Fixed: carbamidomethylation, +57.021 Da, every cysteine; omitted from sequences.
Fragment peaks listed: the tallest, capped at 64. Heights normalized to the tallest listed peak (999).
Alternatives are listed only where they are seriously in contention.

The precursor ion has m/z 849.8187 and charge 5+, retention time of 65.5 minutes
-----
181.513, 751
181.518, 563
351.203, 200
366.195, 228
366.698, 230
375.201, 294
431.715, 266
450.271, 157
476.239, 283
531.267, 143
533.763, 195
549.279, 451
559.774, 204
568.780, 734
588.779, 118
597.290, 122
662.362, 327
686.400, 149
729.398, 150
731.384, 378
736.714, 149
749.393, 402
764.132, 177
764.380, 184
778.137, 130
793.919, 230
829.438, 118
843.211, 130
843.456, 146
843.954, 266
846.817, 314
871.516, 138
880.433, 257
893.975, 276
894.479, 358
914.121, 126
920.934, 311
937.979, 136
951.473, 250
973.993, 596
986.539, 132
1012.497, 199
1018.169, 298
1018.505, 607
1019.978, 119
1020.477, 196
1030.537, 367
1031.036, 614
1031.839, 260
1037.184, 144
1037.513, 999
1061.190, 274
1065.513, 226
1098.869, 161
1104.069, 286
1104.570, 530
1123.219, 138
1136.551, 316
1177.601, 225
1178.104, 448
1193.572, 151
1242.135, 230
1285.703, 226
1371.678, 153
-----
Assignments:
351.203,y3
366.195,b8-18^2+
375.201,b8^2+
431.715,b9-18^2+
450.271,y4
476.239,b10^2+
531.267,b6-18
549.279,b6
559.774,b12-18^2+
568.780,b12^2+
588.779,b13-17^2+
597.290,b13^2+
662.362,b7
686.400,y6
729.398,y13^2+
731.384,b8-18
749.393,b8
793.919,y14^2+
843.456,y15^2+
843.954,y15^2+ iso1
871.516,y8
880.433,b9
893.975,y16^2+
894.479,y16^2+ iso1
914.121,y24^3+
951.473,b10
973.993,y17^2+
986.539,y9
1018.169,y27^3+
1018.505,y27^3+ iso1
1019.978,b21^2+
1020.477,b21^2+ iso1
1030.537,y18^2+
1031.036,y18^2+ iso1
1037.184,y28^3+
1037.513,a11
1065.513,b11
1098.869,y30^3+
1104.069,y19^2+
1104.570,y19^2+ iso1
1136.551,b12
1177.601,y20^2+
1178.104,y20^2+ iso1
1193.572,b13
1285.703,y11
Call: HTGPGVLSMANAGPNTNGSQFFLCTVETAWLDGKHVVFGK
Conf.: almost certain, 99%
Other candidates: -
Molecular formula: C189H286N52O56S2; Calculated monoisotopic mass: 4244.0572 Da; Error: -0.0 ppm; Explained intensity: 74%; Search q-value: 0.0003; Observed mass: 4244.057 Da

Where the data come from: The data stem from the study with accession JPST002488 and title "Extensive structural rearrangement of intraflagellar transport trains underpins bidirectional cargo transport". Origin (species): Chlamydomonas reinhardtii. The digestion used trypsin. Tandem mass spectra were obtained on Orbitrap Eclipse.